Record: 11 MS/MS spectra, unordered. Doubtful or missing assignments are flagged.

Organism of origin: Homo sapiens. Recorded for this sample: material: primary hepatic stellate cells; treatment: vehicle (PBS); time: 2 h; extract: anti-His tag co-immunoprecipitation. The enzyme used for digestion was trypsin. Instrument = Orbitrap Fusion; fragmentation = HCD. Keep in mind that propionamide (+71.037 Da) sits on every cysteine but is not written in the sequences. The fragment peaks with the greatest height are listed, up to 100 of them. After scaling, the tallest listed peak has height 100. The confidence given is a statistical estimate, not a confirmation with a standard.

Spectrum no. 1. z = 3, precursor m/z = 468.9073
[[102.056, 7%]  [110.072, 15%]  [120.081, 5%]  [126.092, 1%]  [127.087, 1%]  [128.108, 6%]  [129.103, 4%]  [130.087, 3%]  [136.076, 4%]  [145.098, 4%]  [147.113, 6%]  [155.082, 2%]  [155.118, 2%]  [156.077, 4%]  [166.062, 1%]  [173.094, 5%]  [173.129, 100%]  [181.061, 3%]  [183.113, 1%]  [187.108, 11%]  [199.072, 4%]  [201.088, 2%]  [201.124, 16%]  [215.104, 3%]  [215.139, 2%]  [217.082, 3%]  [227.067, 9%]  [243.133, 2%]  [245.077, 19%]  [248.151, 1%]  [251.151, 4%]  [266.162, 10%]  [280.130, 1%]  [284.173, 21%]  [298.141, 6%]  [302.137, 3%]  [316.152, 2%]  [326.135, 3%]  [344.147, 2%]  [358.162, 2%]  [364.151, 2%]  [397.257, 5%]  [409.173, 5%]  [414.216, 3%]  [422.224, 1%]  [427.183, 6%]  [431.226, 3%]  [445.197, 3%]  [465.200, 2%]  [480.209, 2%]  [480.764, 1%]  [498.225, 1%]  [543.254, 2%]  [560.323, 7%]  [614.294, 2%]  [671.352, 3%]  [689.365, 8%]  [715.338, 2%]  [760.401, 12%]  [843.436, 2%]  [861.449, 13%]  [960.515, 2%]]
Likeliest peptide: SLEDVTAEYIHK
Chance of being right: 98%
Identified fragments: y1+ 147.113, y2+ 284.173, y3+ 397.257, y4+ 560.323, y5+ 689.365, y6+ 760.401, y7+ 861.449, y7++ 431.226, y8+ 960.515, y8++ 480.764, b2+ 201.124, b4+ 445.197, y1-H2O+ 129.103, y1-NH3+ 130.087, y2-H2O+ 266.162, y5-H2O+ 671.352, y7-H2O+ 843.436, y7-H2O++ 422.224, b2-H2O+ 183.113, b4-H2O+ 427.183, a2+ 173.129, int(TA-CO) 145.098, int(TA-H2O) 155.082, int(TA) 173.094, int(DV-CO) 187.108, int(AE) 201.088, int(DV) 215.104, int(LE-CO) 215.139, int(ED-CO) 217.082, int(ED-H2O) 227.067, int(LE) 243.133, int(ED) 245.077, int(IH) 251.151, int(DVT-H2O) 298.141, int(TAE) 302.137, int(DVT) 316.152, int(EDV-H2O) 326.135, int(EDV) 344.147, int(LED) 358.162, int(AEY) 364.151, int(YIH) 414.216, int(TAEY) 465.200, int(EYIH) 543.254, immonium E 102.056, immonium H 110.072, immonium Y 136.076

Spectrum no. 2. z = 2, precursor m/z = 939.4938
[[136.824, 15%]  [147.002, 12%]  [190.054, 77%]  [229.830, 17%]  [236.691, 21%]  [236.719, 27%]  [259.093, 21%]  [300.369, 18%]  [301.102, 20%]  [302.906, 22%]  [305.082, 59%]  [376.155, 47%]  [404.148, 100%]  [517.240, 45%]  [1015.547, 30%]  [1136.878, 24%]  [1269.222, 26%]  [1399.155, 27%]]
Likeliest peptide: [Acetyl]-M[Oxidation]DVLAEANGTFALNLLK
Chance of being right: 90%
Identified fragments: b1+ 190.054, b2+ 305.082, b3+ 404.148, b4+ 517.240, a3+ 376.155

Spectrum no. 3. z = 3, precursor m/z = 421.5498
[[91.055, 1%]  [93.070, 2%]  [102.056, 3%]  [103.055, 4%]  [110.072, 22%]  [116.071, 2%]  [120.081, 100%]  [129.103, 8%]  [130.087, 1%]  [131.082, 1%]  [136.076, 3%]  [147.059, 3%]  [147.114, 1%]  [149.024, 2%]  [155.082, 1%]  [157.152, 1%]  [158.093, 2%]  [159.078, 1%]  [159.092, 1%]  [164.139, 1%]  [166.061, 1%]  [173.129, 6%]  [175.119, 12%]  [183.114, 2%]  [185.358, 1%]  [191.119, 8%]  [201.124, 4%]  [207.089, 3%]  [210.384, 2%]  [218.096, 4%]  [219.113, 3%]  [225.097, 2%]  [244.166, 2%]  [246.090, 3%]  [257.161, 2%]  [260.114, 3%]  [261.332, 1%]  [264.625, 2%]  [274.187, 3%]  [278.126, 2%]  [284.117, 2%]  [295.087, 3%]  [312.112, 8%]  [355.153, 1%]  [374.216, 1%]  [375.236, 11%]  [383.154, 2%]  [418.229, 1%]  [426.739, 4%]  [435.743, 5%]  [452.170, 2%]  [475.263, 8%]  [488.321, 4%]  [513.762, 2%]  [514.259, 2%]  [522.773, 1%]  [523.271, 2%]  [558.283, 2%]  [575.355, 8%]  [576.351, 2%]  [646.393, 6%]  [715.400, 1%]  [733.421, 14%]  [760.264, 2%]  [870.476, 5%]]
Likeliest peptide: FACHSASLTVR
Chance of being right: 99%
Identified fragments: y1+ 175.119, y2+ 274.187, y3+ 375.236, y4+ 488.321, y5+ 575.355, y6+ 646.393, y7+ 733.421, y8+ 870.476, y8++ 435.743, y9++ 522.773, y10++ 558.283, b2+ 219.113, y1-NH3+ 158.093, y2-NH3+ 257.161, y7-H2O+ 715.400, y8-H2O++ 426.739, y9-H2O++ 513.762, y9-NH3++ 514.259, a2+ 191.119, int(SA-CO) 131.082, int(SA) 159.078, int(SL-CO) 173.129, int(SL-H2O) 183.114, int(SL) 201.124, int(HS-H2O) 207.089, int(AC-CO) 218.096, int(HS) 225.097, int(AC) 246.090, int(CH-CO) 284.117, int(CH) 312.112, immonium H 110.072, immonium F 120.081

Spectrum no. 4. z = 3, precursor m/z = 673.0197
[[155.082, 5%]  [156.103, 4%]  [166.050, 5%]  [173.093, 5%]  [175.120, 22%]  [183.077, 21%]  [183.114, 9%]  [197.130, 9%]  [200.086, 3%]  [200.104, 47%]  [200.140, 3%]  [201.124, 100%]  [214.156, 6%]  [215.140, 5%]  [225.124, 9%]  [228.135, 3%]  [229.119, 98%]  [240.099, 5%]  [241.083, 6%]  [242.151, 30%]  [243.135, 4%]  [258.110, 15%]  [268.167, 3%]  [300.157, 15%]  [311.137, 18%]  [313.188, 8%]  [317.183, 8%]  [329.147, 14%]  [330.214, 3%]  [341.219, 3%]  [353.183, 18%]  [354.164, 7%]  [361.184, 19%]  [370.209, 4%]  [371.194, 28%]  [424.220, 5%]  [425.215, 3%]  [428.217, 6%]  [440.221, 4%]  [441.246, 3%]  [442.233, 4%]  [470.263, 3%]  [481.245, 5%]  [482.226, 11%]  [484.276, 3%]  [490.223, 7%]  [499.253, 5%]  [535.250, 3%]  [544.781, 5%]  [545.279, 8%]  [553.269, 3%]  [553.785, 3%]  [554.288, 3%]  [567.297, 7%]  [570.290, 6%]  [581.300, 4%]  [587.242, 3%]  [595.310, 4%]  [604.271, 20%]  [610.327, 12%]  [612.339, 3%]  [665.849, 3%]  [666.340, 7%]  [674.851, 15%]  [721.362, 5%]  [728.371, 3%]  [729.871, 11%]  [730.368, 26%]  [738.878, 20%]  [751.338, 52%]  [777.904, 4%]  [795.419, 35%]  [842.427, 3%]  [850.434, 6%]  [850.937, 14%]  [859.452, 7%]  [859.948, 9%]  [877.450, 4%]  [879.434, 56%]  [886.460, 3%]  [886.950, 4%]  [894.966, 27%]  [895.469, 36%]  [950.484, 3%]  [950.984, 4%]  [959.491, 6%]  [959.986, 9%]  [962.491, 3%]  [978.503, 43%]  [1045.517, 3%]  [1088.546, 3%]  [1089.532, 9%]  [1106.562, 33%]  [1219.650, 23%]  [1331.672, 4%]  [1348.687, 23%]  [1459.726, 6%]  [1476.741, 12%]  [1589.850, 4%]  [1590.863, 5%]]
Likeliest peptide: VEAQLQELQVKFNEGER
Chance of being right: 99%
Identified fragments: y1+ 175.120, y3+ 361.184, y4+ 490.223, y5+ 604.271, y6+ 751.338, y7+ 879.434, y7++ 440.221, y8+ 978.503, y9+ 1106.562, y9++ 553.785, y10+ 1219.650, y10++ 610.327, y11+ 1348.687, y11++ 674.851, y12+ 1476.741, y12++ 738.878, y13++ 795.419, y14++ 859.452, y15++ 894.966, y16++ 959.491, b2+ 229.119, b3+ 300.157, b4+ 428.217, y5-NH3+ 587.242, y8-NH3++ 481.245, y9-H2O+ 1088.546, y9-NH3+ 1089.532, y9-H2O++ 544.781, y11-NH3+ 1331.672, y11-H2O++ 665.849, y11-NH3++ 666.340, y12-NH3+ 1459.726, y12-H2O++ 729.871, y12-NH3++ 730.368, y14-NH3++ 850.937, y15-NH3++ 886.460, y16-H2O++ 950.484, y16-NH3++ 950.984, a2+ 201.124, int(AQ) 200.104, int(QV-CO) 200.140, int(QL-CO) 214.156, int(EL-CO) 215.140, int(EL-H2O) 225.124, int(QV) 228.135, int(QE-H2O) 240.099, int(QL) 242.151, int(EL) 243.135, int(QE) 258.110, int(EAQ-H2O) 311.137, int(AQL) 313.188, int(EAQ) 329.147, int(LQV) 341.219, int(LQE-H2O) 353.183, int(QLQ) 370.209, int(LQE) 371.194, int(AQLQ) 441.246, int(EAQL) 442.233, int(ELQV) 470.263, int(LQEL) 484.276, int(QLQE) 499.253, y9++ isotope 554.288, y14++ isotope 859.948, y15++ isotope 895.469, y16++ isotope 959.986

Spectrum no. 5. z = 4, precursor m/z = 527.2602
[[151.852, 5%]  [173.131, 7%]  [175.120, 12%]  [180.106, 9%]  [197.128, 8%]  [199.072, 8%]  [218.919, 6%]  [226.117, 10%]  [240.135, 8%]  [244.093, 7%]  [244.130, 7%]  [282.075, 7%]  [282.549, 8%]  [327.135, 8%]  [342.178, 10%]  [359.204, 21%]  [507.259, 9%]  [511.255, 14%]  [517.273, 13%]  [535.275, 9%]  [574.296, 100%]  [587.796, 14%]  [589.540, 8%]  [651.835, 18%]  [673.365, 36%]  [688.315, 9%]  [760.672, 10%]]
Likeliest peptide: M[Oxidation]DQITAQKEEDKVGGTPSR
Chance of being right: 90%
Identified fragments: y1+ 175.120, y3+ 359.204, y3++ 180.106, y5+ 517.273, y6+ 574.296, y7+ 673.365, y11++ 587.796, y12++ 651.835, y3-NH3+ 342.178, b2-CH4SO+ 199.072, int(DQ) 244.093, int(DK) 244.130

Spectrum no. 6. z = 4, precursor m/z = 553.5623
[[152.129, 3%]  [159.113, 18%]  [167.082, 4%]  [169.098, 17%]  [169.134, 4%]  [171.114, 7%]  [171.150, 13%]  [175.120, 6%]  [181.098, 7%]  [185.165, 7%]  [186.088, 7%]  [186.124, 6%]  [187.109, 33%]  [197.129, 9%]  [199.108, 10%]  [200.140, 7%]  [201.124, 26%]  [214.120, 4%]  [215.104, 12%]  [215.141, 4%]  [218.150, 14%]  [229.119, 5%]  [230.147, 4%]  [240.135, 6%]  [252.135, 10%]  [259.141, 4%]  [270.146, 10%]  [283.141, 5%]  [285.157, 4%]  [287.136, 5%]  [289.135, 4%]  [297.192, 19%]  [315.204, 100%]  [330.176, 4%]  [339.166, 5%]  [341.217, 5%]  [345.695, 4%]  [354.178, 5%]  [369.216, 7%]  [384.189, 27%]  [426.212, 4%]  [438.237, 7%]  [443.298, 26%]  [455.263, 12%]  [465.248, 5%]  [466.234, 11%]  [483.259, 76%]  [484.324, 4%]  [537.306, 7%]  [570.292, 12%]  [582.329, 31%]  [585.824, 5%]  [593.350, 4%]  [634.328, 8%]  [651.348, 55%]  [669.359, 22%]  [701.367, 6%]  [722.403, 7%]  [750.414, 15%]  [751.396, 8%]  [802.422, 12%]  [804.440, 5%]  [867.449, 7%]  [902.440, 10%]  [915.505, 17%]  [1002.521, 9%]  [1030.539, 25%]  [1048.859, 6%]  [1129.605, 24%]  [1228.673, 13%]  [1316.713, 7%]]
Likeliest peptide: VPTANVSVVDLTCRLEKPAK
Chance of being right: 90%
Identified fragments: y2+ 218.150, y3+ 315.204, y4+ 443.298, y12++ 722.403, b2+ 197.129, b4+ 369.216, b5+ 483.259, b6+ 582.329, b7+ 669.359, y2-H2O+ 200.140, y2-NH3+ 201.124, y3-H2O+ 297.192, b5-H2O+ 465.248, b5-NH3+ 466.234, b7-H2O+ 651.348, b8-H2O+ 750.414, b8-NH3+ 751.396, a2+ 169.134, a4+ 341.217, a5+ 455.263, int(VS-CO) 159.113, int(PA) 169.098, int(PT-CO) 171.114, int(PT-H2O) 181.098, int(AN) 186.088, int(NV-CO) 186.124, int(VS) 187.109, int(PT) 199.108, int(NV) 214.120, int(VD) 215.104, int(LT) 215.141, int(DL) 229.119, int(PTA-H2O) 252.135, int(PTA) 270.146, int(ANV) 285.157, int(TAN) 287.136, int(PTAN) 384.189, int(PTANVS) 570.292

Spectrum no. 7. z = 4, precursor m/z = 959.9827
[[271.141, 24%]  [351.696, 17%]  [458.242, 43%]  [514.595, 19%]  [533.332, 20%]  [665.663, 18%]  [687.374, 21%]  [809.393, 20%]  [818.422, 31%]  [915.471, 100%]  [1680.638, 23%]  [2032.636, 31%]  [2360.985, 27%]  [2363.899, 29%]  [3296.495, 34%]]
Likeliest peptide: VGNIEIKDLM[Oxidation]VGDEASELRSMLEVNYPMENGIVR
Chance of being right: 35%
Next best: VGNIEIKDLMVGDEASELRSM[Oxidation]LEVNYPMENGIVR, probability 25%; something unlisted, probability 40%
The fragments leave the site open.
Identified fragments under the best match: y6+ 687.374, y7+ 818.422, y8+ 915.471, y8++ 458.242, b3+ 271.141

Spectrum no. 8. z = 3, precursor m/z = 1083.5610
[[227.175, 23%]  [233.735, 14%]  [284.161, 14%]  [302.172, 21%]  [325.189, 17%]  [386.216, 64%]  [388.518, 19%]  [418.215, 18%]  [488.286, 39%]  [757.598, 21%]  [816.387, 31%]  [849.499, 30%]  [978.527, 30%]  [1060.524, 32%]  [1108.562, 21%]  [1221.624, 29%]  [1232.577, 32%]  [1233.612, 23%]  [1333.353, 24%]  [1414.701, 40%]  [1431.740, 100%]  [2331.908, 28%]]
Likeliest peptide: TSLLDNM[Oxidation]IGVGDMVLLEPLNEETFINNLK
Chance of being right: 80%
Next best: TSLLDNMIGVGDM[Oxidation]VLLEPLNEETFINNLK, probability 10%
The fragments leave the site open.
Identified fragments under the best match: y4+ 488.286, y7+ 849.499, y8+ 978.527, y10+ 1221.624, y12+ 1431.740, b3+ 302.172, b10+ 1060.524, b12+ 1232.577, y12-NH3+ 1414.701, b3-H2O+ 284.161, int(LL) 227.175, int(PLN) 325.189

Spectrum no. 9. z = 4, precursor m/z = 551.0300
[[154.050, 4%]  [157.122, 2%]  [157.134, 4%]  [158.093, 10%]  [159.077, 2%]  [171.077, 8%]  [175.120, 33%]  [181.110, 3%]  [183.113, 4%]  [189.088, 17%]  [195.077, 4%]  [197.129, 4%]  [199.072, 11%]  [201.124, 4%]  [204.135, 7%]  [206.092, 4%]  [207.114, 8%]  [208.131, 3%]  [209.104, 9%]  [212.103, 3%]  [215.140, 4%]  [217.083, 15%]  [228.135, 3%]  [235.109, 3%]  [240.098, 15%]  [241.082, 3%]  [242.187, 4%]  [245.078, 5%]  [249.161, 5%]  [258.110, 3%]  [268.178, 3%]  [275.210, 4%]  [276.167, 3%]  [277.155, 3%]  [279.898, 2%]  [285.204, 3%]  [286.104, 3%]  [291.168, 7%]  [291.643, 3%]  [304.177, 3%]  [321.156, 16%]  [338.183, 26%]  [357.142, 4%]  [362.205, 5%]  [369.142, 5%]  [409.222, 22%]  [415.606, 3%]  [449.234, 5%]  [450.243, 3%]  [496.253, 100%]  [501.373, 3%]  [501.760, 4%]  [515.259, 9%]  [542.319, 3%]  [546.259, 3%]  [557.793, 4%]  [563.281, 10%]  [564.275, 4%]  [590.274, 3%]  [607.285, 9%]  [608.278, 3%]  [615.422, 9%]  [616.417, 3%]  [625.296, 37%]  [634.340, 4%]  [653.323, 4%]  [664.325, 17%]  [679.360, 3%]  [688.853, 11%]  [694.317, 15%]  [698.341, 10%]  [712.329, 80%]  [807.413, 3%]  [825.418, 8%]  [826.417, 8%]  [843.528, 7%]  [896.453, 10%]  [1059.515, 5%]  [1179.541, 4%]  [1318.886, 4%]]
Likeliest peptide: KRHEM[Oxidation]PPHIYAISESAYR
Chance of being right: 99%
Identified fragments: y1+ 175.120, y2+ 338.183, y3+ 409.222, y4+ 496.253, y5+ 625.296, y6+ 712.329, y7+ 825.418, y8+ 896.453, y9+ 1059.515, b2+ 285.204, b5+ 698.341, b8++ 515.259, b11++ 688.853, y1-NH3+ 158.093, y2-NH3+ 321.156, y5-H2O+ 607.285, y5-NH3+ 608.278, y6-H2O+ 694.317, y7-H2O+ 807.413, b2-NH3+ 268.178, b5-CH4SO+ 634.340, b9-NH3++ 563.281, int(SA) 159.077, int(IS-H2O) 183.113, int(SE-CO) 189.088, int(SE-H2O) 199.072, int(IS) 201.124, int(YA-CO) 207.114, int(SE) 217.083, int(YA) 235.109, int(IY-CO) 249.161, int(IY) 277.155, int(PPHIYA) 679.360

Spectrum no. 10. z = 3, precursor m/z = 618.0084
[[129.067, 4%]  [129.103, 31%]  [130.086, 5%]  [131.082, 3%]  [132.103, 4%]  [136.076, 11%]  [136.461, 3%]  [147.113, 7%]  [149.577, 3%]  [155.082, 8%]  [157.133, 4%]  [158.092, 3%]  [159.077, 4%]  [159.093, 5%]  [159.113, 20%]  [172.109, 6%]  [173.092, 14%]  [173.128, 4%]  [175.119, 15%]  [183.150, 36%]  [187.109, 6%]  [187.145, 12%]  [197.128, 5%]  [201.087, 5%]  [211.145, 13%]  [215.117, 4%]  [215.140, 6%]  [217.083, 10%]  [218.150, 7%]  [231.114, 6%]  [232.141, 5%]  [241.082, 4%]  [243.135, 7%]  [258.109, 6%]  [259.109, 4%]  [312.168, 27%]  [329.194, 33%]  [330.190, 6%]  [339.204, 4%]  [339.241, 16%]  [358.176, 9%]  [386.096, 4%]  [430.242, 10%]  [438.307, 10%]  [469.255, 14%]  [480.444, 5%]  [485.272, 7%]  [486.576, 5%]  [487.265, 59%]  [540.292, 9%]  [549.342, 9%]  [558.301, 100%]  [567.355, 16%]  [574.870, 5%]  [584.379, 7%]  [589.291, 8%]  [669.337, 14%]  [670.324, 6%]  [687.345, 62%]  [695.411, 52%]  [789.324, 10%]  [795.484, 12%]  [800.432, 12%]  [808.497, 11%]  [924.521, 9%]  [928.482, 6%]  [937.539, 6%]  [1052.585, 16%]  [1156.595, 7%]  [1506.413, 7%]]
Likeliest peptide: [Gln->pyro-Glu]-QFVPIKVEQIEAGTPGR
Chance of being right: 99%
Identified fragments: y1+ 175.119, y2+ 232.141, y3+ 329.194, y4+ 430.242, y5+ 487.265, y6+ 558.301, y7+ 687.345, y8+ 800.432, y9+ 928.482, y11+ 1156.595, b2+ 259.109, b3+ 358.176, b7+ 795.484, b8+ 924.521, b9+ 1052.585, y1-NH3+ 158.092, y2-NH3+ 215.117, y3-NH3+ 312.168, y5-H2O+ 469.255, y6-H2O+ 540.292, y7-H2O+ 669.337, y7-NH3+ 670.324, a2+ 231.114, int(AG) 129.067, int(GT-CO) 131.082, int(PG) 155.082, int(GT) 159.077, int(EA-CO) 173.092, int(PI-CO) 183.150, int(VP) 197.128, int(EA) 201.087, int(PI) 211.145, int(IE-CO) 215.140, int(IE) 243.135, int(EQ) 258.109, int(PIK) 339.241, int(VPIK) 438.307, int(KVEQ) 485.272, int(PIKVE) 567.355, int(PIKVEQ) 695.411

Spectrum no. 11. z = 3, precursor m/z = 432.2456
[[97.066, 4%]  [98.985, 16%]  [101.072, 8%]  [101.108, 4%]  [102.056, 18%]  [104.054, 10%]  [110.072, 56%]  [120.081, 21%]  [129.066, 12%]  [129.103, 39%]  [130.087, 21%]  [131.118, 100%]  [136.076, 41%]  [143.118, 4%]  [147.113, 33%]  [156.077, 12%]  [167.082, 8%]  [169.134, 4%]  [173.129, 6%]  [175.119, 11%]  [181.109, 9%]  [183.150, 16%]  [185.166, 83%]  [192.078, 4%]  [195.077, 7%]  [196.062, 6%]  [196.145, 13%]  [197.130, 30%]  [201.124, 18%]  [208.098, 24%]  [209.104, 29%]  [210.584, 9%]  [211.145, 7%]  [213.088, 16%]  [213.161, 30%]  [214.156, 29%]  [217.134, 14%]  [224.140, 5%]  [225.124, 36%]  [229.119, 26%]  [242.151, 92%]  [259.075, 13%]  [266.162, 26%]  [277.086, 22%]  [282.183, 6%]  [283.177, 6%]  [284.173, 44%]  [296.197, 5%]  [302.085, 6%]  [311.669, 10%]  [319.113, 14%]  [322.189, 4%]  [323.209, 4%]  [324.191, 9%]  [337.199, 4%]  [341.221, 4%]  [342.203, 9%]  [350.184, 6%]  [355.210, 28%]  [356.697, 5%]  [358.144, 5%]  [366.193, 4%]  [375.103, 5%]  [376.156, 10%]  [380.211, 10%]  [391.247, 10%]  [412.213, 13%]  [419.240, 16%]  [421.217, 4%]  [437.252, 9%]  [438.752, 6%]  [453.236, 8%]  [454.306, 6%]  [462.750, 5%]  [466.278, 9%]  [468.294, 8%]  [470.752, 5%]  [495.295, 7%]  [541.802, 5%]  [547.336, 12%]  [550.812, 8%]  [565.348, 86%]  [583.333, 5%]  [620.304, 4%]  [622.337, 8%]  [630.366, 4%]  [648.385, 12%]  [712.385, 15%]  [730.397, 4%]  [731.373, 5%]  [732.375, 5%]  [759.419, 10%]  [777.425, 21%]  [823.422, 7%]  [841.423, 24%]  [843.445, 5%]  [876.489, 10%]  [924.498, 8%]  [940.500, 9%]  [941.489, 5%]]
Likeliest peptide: LQIVEM[Oxidation]PLAHK
Chance of being right: 99%
Identified fragments: y1+ 147.113, y2+ 284.173, y3+ 355.210, y4+ 468.294, y5+ 565.348, y5++ 283.177, y6+ 712.385, y6++ 356.697, y7+ 841.423, y7++ 421.217, y8++ 470.752, b2+ 242.151, b4+ 454.306, y1-H2O+ 129.103, y1-NH3+ 130.087, y2-H2O+ 266.162, y3-H2O+ 337.199, y6-CH4SO+ 648.385, y7-CH4SO+ 777.425, y7-H2O+ 823.422, y7-H2O++ 412.213, y8-CH4SO++ 438.752, b2-H2O+ 224.140, b2-NH3+ 225.124, a2+ 214.156, int(PLA) 282.183, int(LAH) 322.189, int(IVE-H2O) 324.191, int(QIV) 341.221, int(IVE) 342.203, int(VEM[Oxidation]-H2O) 358.144, int(VEM[Oxidation]) 376.156, int(PLAH) 419.240, immonium Q 101.072, immonium K 101.108, immonium E 102.056, immonium M 104.054, immonium H 110.072